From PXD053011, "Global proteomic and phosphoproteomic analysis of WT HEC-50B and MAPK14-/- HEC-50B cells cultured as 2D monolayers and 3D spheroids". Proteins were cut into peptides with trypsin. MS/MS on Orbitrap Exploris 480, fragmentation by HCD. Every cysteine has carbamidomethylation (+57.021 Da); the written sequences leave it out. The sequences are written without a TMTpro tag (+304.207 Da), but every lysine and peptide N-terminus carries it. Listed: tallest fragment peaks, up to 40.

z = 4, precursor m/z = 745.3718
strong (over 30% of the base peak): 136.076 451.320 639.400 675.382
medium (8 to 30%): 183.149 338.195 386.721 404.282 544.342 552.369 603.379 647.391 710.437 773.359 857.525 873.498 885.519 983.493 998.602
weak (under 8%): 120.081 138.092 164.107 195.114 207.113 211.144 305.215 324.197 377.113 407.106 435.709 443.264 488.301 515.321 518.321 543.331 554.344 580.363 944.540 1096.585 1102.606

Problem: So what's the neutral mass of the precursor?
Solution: Mass (neutral) 2977.458 Da, computed as (m/z − 1.00728) × 4.

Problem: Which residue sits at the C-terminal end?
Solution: K = lysine.

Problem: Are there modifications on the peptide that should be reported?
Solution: Yes, record phosphorylation on S3.

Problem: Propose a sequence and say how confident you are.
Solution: VAS[Phospho]MPLISSTCDMVSAAYASTK - 99%

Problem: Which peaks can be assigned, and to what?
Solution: 451.32 [y1], 552.37 [y2], 639.40 [y3], 710.44 [y4], 873.50 [y5], 944.54 [y6], 1102.61 [y8], 404.28 [b1], 773.36 [b4], 983.49 [b6], 1096.59 [b7], 544.34 [b3-H3PO4], 675.38 [b4-H3PO4], 885.52 [b6-H3PO4], 998.60 [b7-H3PO4], 183.15 [PL-CO internal], 211.14 [PL internal], 377.11 [TCD internal], 407.11 [CDM internal], 136.08 [imm. Y], 305.22 [intact tag]

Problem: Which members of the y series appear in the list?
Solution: y1, y2, y3, y4, y5, y6 and y8.

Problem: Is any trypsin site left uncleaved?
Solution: None were missed.